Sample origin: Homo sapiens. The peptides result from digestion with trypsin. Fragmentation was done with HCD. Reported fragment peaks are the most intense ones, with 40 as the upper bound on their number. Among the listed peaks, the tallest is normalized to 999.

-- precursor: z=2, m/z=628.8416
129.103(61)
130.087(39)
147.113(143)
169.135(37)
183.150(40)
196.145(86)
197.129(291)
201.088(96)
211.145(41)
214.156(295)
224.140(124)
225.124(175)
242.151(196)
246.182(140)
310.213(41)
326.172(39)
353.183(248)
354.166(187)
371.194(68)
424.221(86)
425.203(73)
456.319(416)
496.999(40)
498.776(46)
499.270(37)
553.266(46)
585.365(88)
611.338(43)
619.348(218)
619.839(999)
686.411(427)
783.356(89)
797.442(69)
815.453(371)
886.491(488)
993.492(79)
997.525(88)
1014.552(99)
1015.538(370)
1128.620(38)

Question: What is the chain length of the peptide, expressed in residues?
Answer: Peptide length = 11 residues.

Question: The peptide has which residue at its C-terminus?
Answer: Lysine [K].

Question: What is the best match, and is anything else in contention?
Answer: QLQ(+0.98)AETEPIVK (very strong)

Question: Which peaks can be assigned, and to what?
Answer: 619.839 precursor-H2O^2, 886.491 y8, 686.411 y6, 456.319 y4, 815.453 y7, 1015.538 y9, 214.156 a2, 353.183 b3-H2O, 242.151 b2, 354.166 b3-NH3, 225.124 b2-NH3, 147.113 y1, 246.182 y2, 224.140 b2-H2O, 201.088 internal-Q(+0.98)A, 783.356 b7-H2O, 585.365 y5, 997.525 y9-H2O, 424.221 b4-H2O, 993.492 b9-H2O, 425.203 b4-NH3, 797.442 y7-H2O, 371.194 b3, 129.103 y1-H2O, 553.266 b5-H2O, 211.145 internal-PI, 310.213 internal-PIV, 183.150 internal-PI-CO, 130.087 y1-NH3, 1128.620 y10, 499.270 y9-H2O^2